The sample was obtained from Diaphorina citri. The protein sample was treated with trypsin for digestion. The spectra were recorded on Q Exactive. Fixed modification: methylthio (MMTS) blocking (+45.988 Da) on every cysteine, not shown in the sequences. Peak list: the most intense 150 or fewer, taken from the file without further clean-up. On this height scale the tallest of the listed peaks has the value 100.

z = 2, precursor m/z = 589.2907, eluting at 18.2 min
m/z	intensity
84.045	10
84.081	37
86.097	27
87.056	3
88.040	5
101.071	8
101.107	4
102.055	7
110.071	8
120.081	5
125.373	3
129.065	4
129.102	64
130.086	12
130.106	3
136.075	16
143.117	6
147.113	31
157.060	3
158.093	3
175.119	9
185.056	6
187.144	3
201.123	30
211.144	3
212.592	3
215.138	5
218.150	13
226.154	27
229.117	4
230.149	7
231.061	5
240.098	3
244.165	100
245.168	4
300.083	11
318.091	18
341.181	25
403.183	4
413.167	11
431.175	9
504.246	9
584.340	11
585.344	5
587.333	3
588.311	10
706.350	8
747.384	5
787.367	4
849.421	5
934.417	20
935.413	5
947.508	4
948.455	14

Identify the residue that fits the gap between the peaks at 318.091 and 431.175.
The distance between the peaks is 113.084, which fits the residue mass of leucine or isoleucine (L/I), 113.084.

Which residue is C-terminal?
Residue: lysine (K).

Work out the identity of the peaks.
84.081 [imm K-NH3]; 86.097 [imm L/I]; 88.040 [a1]; 101.107 [imm K]; 129.102 [y1-H2O]; 130.086 [y1-NH3]; 130.106 [y1-H2O 13C]; 136.075 [imm Y]; 147.113 [y1]; 201.123 [int(SL)]; 226.154 [y2-H2O]; 231.061 [b2]; 244.165 [y2]; 245.168 [y2 13C]; 300.083 [b3-H2O]; 318.091 [b3]; 341.181 [y3-H2O]; 403.183 [a4]; 413.167 [b4-H2O]; 431.175 [b4]; 504.246 [int(YPKD)]; 584.340 [y5]; 585.344 [y5 13C]; 934.417 [b8]; 935.413 [b8 13C]; 947.508 [y8]

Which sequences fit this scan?
DDSLYPKDPK
Probability: 99%
Other contenders: -

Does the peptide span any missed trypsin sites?
No cut occurred after K7, so the count is 1.